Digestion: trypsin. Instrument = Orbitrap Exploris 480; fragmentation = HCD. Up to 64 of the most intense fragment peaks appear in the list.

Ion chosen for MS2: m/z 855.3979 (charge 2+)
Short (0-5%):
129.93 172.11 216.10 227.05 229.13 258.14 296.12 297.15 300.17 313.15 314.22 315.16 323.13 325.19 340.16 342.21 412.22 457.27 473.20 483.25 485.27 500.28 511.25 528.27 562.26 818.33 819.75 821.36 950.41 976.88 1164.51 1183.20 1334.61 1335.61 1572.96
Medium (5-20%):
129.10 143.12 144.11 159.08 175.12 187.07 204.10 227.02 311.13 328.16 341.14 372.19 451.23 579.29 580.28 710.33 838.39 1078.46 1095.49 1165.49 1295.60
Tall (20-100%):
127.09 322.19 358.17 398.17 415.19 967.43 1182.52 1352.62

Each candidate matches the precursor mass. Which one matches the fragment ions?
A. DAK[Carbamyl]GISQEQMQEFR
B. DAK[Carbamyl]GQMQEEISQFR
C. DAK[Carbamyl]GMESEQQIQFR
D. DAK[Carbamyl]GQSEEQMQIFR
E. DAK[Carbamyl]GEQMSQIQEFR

(A)

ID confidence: very likely, 90%
Peak assignments:
1182.52  y9
1352.62  y11
358.17  b3
967.43  y7
398.17  b4-17
415.19  b4
322.19  y2
1095.49  y8
838.39  y6
341.14  b3-17
175.12  y1
710.33  y5
1295.60  y10
579.29  y4
1165.49  y9-17
451.23  y3
187.07  b2
159.08  a2
372.19  b7^2
1078.46  y8-17
1335.61  y11-17
511.25  b5-17
821.36  y6-17
342.21  int. K[Carbamyl]GI
950.41  y7-17
1164.51  y9-18
562.26  y4-17
229.13  int. K[Carbamyl]G
528.27  b5
216.10  int. SQ
1334.61  y11-18
473.20  int. SQEQ
340.16  b3-18
500.28  a5
258.14  int. GIS
300.17  int. AK[Carbamyl]G